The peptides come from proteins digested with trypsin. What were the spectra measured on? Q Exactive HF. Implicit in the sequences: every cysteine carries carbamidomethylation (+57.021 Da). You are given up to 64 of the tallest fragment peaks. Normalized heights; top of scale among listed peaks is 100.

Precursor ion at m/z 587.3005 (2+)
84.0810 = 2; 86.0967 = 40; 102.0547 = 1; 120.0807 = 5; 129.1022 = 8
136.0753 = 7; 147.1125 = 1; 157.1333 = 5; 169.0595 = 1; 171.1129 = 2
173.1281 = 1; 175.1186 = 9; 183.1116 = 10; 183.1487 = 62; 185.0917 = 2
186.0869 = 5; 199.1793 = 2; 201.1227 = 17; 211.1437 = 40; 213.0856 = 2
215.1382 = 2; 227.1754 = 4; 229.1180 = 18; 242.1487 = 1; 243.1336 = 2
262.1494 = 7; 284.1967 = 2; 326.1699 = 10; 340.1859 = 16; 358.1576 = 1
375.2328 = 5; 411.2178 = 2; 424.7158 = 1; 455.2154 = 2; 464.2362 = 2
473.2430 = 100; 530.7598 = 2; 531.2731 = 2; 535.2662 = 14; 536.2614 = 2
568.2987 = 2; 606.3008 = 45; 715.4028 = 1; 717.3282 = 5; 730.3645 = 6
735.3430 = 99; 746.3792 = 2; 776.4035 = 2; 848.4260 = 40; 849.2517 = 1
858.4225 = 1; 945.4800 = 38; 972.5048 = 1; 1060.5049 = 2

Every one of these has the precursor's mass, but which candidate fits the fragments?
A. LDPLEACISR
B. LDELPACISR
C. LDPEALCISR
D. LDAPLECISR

Select A (LDPLEACISR).

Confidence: 0.99
Peak identities: y1 (175.1186) | y2 (262.1494) | y3 (375.2328) | y4 (535.2662) | y5 (606.3008) | y6 (735.3430) | y7 (848.4260) | y7++ (424.7158) | y8 (945.4800) | y8++ (473.2430) | y9 (1060.5049) | y9++ (530.7598) | b2 (229.1180) | b3 (326.1699) | b5 (568.2987) | y6-H2O (717.3282) | y8-H2O++ (464.2362) | a2 (201.1227) | internal PL-CO (183.1487) | internal DP-CO (185.0917) | internal PL (211.1437) | internal DP (213.0856) | internal LE-CO (215.1382) | internal LE (243.1336) | internal PLE (340.1859) | internal DPLE (455.2154) | imm. L/I (86.0967) | imm. E (102.0547)